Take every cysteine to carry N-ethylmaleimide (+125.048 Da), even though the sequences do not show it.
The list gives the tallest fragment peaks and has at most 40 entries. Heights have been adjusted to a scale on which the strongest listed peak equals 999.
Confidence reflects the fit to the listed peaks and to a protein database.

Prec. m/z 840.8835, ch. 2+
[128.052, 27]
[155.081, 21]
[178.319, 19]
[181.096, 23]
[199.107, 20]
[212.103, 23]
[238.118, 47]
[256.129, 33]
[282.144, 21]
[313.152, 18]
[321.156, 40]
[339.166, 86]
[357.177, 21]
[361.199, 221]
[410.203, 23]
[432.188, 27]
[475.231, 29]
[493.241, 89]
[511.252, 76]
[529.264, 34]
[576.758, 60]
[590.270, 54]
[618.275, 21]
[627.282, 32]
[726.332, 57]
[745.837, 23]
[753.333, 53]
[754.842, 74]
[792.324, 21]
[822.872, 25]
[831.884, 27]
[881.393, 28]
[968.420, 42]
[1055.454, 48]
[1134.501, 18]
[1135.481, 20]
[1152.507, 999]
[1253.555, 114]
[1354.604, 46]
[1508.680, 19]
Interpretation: ATGPTTPSSQYGGDWR - 99%
Modifications: none | Monoisotopic mass: 1679.7540 Da | Backbone bonds with an ion: 11 of 15 | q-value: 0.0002 | Observed mass: 1679.752 Da | Residues whose order the peaks leave open: A1-T2, G12-D14, W15-R16
Peak annotations:
  1152.507 y10
  361.199 y2
  1253.555 y11
  511.252 b6-H2O
  754.842 y14²⁺
  576.758 y10²⁺
  726.332 y13²⁺
  590.270 y5
  753.333 y6
  1055.454 y9
  238.118 int. TGP-H2O
  1354.604 y12
  968.420 y8
  529.264 b6
  256.129 int. TGP
  627.282 y11²⁺
  881.393 y7
  831.884 precursor-H2O²⁺
  745.837 y14-H2O²⁺
  212.103 b3-H2O
  181.096 int. PT-H2O
  410.203 b5-H2O
  357.177 int. TGPT
  155.081 b2-H2O
  618.275 y11-H2O²⁺
  1135.481 y10-NH3
  199.107 int. PT
  1508.680 y14
  1134.501 y10-H2O

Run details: Species listed for the study: Yarrowia lipolytica and Rhodotorula toruloides. Sample conditions: strain: IFO0880; material: cells; method: label-free data-dependent acquisition, Orbitrap Fusion Lumos. Digest: trypsin. The data were collected using HCD fragmentation.